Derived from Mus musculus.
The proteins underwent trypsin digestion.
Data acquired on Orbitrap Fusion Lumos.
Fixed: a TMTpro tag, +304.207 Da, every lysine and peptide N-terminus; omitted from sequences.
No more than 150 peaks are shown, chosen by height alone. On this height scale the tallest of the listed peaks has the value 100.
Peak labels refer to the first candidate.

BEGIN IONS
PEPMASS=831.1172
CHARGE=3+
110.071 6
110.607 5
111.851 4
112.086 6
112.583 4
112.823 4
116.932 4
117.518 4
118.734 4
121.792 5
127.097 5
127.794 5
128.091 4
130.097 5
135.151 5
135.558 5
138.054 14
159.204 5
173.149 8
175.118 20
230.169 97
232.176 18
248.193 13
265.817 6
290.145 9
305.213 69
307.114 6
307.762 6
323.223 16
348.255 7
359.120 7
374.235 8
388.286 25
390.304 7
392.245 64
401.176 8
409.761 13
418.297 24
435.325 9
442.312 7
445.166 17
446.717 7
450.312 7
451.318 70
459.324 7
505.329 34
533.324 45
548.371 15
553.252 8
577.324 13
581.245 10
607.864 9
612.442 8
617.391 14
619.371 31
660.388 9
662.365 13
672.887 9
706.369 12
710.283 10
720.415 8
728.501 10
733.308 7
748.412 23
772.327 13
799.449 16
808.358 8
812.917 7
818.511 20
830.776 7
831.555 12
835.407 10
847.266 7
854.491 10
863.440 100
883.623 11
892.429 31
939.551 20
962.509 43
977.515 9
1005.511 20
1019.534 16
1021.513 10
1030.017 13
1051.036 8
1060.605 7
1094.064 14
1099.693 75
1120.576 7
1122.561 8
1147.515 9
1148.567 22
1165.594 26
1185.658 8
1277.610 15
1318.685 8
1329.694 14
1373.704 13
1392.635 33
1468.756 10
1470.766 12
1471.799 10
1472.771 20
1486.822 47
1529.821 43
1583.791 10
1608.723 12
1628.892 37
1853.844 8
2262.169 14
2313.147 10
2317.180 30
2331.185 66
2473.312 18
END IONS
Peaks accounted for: b5 = 863.440; y4 = 1099.693; y1 = 451.318; intact tag = 305.213; b1 = 392.245; b6 = 962.509; y8 = 1529.821; y9 = 1628.892; b2 = 505.329; b10 = 1392.635; b3 = 619.371; b4 = 748.412; b8 = 1148.567; b7 = 1019.534; b9 = 1277.610; b12 = 1608.723; y2 = 883.623; y5++ = 607.864; a4 = 720.415; y2++ = 442.312; internal NED = 359.120; a8 = 1120.576; tag reporter = 135.151
Top hit: SLNEDVGEEDSEKK
Probability correct: 99%
Modifications: only the fixed ones
Formula: C87[13C]21H178N20[15N]6O39
Precursor mass error: +1.1 ppm
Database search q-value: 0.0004
From protein: Regulator of G-protein signaling 12 (Rgs12, Q8CGE9)
Residues: 879-892
Taxon: Mus musculus
Observed mass: 2490.330 Da
Stretches of unproven order: S11-E12